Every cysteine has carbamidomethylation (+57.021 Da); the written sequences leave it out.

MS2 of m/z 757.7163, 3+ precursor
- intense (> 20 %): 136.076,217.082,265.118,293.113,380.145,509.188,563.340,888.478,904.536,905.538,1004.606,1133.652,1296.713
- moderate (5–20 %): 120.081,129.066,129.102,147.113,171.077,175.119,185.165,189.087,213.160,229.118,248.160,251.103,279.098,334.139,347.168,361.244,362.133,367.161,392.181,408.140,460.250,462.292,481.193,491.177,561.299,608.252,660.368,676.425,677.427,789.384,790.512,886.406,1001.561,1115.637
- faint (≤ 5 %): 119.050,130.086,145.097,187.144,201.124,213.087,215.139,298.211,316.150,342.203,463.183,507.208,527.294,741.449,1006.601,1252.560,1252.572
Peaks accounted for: 888.478 -> y8 | 561.299 -> y5 | 660.368 -> y6 | 185.165 -> a2 | 213.160 -> b2 | 347.168 -> y3 | 175.119 -> y1 | 1001.561 -> y9 | 460.250 -> y4 | 1252.572 -> b12-H2O
Candidate: VIIDQDSDPDATIVEVTLGDR, highly likely, 90%
PTMs: none | Chemical formula: C96H159N25O38 | Calculated monoisotopic mass: 2270.1278 Da | Precursor error: -0.3 ppm | Backbone bonds with an ion: 8 of 20 | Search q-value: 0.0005 | Protein: ACT domain-containing protein ACR (LOC100823896, A0A2K2CY55) | Position in protein: 78-98 | Protein's organism: Brachypodium distachyon | Neutral mass: 2270.127 Da | Order not fixed by the main ion series: V1-I2, I3-T12, V14-E15, G19-D20

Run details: The sample is from Brachypodium distachyon. Enzymatic digestion was performed using trypsin. Which instrument? Q Exactive HF. Multiply charged fragments may be listed at their singly charged m/z, since the data were charge-deconvoluted.